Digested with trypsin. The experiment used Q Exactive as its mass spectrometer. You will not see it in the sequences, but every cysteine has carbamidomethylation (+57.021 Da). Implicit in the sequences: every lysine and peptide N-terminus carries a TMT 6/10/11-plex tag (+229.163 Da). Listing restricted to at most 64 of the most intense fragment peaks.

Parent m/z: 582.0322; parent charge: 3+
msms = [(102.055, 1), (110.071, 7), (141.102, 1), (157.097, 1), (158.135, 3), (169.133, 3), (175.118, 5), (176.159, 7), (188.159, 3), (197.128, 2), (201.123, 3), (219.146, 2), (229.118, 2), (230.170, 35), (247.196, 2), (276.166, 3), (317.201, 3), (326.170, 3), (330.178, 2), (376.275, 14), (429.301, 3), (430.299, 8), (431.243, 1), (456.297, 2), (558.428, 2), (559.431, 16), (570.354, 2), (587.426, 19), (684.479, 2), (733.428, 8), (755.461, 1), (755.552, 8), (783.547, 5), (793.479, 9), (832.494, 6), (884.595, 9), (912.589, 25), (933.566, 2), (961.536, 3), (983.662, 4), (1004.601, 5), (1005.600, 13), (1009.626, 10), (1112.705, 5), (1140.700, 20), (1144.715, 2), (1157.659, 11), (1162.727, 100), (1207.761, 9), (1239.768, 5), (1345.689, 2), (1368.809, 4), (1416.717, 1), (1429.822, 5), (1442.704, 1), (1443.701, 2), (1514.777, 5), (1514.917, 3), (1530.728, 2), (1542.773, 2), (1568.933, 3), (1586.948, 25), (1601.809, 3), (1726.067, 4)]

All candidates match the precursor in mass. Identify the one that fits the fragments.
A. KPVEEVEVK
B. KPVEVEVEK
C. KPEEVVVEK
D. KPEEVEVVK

KPVEVEVEK, choice B.

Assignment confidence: 99%
Assigned peaks: y(1) (376.275), y(4) (733.428), y(5) (832.494), y(6) (961.536), y(8) (1157.659), b(1) (587.426), b(2) (684.479), b(3) (783.547), b(4) (912.589), b(6) (1140.700), b(7) (1239.768), b(8) (1368.809), a(1) (559.431), a(3) (755.552), a(4) (884.595), a(6) (1112.705), internal-PVE (326.170), imm. E (102.055), cleaved tag (230.170)